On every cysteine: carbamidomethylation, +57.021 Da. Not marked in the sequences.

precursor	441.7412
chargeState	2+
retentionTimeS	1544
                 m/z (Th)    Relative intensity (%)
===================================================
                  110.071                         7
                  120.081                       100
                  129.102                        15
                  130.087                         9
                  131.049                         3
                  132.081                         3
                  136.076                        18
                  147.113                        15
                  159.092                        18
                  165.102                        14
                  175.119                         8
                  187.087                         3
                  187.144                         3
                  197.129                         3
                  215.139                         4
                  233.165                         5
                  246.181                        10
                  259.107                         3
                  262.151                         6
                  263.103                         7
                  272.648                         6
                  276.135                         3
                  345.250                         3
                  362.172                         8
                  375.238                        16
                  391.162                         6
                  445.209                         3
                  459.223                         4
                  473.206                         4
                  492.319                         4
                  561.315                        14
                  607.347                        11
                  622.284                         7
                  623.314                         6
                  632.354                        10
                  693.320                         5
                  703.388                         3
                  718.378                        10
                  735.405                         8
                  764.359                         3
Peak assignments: {"120.081": "imm. F", "129.102": "y1-H2O", "130.087": "y1-NH3", "147.113": "y1", "246.181": "y2", "259.107": "b2-NH3", "263.103": "internal DF", "276.135": "b2", "345.250": "y3", "362.172": "internal DFV", "391.162": "b3", "492.319": "y4", "607.347": "y5", "718.378": "y6-NH3", "735.405": "y6"}
Rank 1: FQDFVVK (99%)
Modified residues: none
Chemical formula: C43H63N9O11
Calculated monoisotopic mass: 881.4647 Da
Bonds covered: 6 of 6
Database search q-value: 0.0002
Observed mass: 881.468 Da
Residues whose order the peaks leave open: none
Apparently also in the isolation window: KADGSYAAWLSR, charge 3, m/z 442.23; its peaks: y1 175.119, y2 262.151, y3 375.238, b5 459.223, y4 561.315, b6 622.284, y5 632.354, b7 693.320, y6 703.388, b8 764.359

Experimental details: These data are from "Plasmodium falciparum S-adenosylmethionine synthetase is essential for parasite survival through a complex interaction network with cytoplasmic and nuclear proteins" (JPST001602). Sample details: organism: Plasmodium falciparum; strain: NF54; extract: streptavidin pull-down of biotinylated proteins; method: nanoLC-MS/MS Orbitrap Exploris 480 DDA positive mode. Digested with trypsin. Note that fragmentation was by HCD.